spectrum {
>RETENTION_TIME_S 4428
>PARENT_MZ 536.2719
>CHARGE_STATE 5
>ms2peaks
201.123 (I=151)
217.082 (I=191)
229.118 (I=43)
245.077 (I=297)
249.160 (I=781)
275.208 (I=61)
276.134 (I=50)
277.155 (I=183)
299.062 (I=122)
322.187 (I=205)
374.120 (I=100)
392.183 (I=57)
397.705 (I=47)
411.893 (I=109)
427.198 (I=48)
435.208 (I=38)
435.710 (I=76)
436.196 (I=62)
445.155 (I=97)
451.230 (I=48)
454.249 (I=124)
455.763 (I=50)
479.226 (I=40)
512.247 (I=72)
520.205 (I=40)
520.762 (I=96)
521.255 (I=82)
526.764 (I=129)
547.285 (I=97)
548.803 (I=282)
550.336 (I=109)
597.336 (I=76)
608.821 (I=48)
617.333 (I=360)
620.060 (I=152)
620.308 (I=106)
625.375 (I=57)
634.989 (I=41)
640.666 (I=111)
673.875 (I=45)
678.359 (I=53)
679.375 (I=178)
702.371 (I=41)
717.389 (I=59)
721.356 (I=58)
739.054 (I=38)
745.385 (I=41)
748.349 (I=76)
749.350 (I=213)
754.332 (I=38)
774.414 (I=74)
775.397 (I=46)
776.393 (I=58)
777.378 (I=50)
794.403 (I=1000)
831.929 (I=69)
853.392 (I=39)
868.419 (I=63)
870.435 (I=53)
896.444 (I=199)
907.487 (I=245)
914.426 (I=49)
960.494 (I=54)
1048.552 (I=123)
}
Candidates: {"SLDEEAIKEDNSIHWERPQKPR": 0.99}
Elemental formula: C115H181N35O39; Mass error: -0.9 ppm; Share of listed intensity explained: 25%; Bonds covered: 12 of 21; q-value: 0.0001; Observed mass: 2676.323 Da
Fragment ions: y5 (625.375), y7^2 (455.763), y8^2 (548.803), y9^2 (617.333), y9^3 (411.893), y10^2 (673.875), y11^2 (717.389), y12^2 (774.414), y13^2 (831.929), y14^2 (896.444), y15^2 (960.494), y15^3 (640.666), y16^3 (678.359), b2 (201.123), y9-NH3^2 (608.821), int DEE (374.120), int DEEA (445.155)

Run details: Proteolysis was carried out with trypsin. Spectrometer: Q Exactive Plus.